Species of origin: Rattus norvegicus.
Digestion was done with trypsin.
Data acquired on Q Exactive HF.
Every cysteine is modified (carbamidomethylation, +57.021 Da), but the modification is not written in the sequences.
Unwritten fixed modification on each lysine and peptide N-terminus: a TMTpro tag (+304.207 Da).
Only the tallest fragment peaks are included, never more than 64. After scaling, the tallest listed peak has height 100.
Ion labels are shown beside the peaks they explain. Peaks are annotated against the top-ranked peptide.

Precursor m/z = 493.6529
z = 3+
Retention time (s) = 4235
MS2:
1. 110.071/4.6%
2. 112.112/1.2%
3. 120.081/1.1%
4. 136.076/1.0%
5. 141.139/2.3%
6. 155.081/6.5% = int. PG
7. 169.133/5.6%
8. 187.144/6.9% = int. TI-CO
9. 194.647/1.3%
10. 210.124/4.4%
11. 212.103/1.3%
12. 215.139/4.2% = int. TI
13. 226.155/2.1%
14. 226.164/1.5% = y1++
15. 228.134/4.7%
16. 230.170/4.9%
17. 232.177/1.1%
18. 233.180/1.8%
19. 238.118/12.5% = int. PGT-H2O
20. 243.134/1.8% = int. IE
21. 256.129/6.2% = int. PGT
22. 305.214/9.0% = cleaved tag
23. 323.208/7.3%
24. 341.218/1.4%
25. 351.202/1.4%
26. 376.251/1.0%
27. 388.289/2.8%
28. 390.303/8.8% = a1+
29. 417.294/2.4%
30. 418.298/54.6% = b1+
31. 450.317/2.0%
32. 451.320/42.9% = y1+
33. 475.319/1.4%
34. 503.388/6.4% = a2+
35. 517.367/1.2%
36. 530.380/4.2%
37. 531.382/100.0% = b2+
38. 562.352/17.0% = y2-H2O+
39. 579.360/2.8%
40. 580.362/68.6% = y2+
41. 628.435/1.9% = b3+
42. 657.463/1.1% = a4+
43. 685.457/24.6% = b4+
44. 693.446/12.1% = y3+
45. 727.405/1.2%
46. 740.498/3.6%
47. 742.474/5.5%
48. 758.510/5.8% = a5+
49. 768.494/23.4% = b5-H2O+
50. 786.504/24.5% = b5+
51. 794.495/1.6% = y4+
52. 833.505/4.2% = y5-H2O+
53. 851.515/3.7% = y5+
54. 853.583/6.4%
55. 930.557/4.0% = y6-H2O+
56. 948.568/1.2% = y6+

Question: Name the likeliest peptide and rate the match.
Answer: LLPGTIEK
Assignment confidence: 0.99

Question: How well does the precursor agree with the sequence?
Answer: The computed m/z is 493.6528; the error is therefore +0.2 ppm.

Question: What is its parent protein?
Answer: Rho guanine nucleotide exchange factor 7 (Arhgef7, A0A8I6AP31), residues 116 to 123.

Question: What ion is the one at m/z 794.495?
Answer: m/z 794.495 represents y4+, namely the last 4 residues (TIEK), charge 1+.